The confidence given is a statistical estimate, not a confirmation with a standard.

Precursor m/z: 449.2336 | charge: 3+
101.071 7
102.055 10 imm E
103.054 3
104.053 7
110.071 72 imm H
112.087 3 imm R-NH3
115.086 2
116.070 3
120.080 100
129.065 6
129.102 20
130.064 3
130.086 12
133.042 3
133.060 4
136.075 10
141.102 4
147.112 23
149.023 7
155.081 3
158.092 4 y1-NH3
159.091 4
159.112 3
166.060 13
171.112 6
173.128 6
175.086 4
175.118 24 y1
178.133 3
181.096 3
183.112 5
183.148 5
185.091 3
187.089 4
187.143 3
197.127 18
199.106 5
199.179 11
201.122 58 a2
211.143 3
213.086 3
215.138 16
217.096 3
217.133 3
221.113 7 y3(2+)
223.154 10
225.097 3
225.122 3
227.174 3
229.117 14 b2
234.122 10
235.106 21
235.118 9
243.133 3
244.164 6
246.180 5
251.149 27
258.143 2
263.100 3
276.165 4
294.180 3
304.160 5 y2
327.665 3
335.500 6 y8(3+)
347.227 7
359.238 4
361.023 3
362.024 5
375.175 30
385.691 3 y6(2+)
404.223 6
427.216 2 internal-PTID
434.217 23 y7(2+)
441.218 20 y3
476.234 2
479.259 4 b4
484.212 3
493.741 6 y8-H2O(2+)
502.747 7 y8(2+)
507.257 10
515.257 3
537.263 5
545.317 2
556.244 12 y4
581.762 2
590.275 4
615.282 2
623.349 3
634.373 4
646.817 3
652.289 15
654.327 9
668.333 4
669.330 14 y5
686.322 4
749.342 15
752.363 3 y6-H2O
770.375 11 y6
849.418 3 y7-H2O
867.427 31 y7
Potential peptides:
1. DLLHPTIDHER (prob. 99%)
Modifications: none | Formula: C58H92N18O19 | Calculated mass: 1344.6786 Da | Precursor error: +0.3 ppm | Matched intensity: 36% | Protein match: 40S ribosomal protein S27 (rps27l, A0A671UH21) | Location: 16-26 | Order taken from the database: D1-L2

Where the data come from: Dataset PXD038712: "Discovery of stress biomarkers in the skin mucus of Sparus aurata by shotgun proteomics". In terms of species, the sample is from Sparus aurata. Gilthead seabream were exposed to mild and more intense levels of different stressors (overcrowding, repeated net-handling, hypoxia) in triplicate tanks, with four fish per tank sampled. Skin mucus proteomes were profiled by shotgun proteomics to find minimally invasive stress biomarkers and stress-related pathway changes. Experimental condition: material: skin mucus; treatment: hypoxia. Protein cleavage by trypsin. MS/MS acquired on Q Exactive.